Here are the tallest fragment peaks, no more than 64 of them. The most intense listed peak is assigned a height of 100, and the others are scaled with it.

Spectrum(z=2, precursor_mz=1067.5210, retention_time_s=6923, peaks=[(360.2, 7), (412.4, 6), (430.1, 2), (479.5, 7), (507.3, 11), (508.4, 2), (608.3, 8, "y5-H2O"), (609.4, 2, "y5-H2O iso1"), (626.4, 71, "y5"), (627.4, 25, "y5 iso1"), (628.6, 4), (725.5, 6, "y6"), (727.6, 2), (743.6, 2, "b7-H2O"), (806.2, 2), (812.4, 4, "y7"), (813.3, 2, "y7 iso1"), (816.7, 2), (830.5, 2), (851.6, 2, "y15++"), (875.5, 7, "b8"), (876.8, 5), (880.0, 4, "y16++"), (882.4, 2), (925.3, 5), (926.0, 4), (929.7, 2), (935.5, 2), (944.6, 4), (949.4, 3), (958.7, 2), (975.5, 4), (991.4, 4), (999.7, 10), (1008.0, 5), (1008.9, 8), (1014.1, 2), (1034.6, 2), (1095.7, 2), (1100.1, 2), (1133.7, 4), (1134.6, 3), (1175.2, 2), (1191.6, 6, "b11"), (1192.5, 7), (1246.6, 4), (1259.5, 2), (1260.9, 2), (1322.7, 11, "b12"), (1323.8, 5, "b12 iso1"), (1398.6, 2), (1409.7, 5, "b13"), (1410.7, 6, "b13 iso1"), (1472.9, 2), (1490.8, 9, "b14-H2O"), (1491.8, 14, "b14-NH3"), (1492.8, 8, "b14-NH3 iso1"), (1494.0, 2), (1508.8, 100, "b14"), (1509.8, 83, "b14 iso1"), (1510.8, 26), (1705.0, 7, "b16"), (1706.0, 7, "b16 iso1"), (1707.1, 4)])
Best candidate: DFLGTKVNGC[Carbamidomethyl]VMSVPVYFT 0.99
Molecular formula: C97H148N22O28S2
Calculated monoisotopic mass: 2133.0275 Da
Error: -0.0 ppm
Precursor neutral mass: 2133.027 Da
Residues whose order the peaks leave open: D1-L3, T5-N8, G9-V11, P15-V16, Y17-T19

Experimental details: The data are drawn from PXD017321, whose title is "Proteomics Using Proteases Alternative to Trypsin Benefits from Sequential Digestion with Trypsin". The origin of the sample is Schizosaccharomyces pombe OY26. Sample details: strain: oy26; material: whole cell lysate; extract: in-gel digest with AspN. enzyme=Asp-N. Recorded with CID fragmentation (instrument: LTQ Orbitrap Elite). The fragment scans are low resolution (about ±0.5 m/z).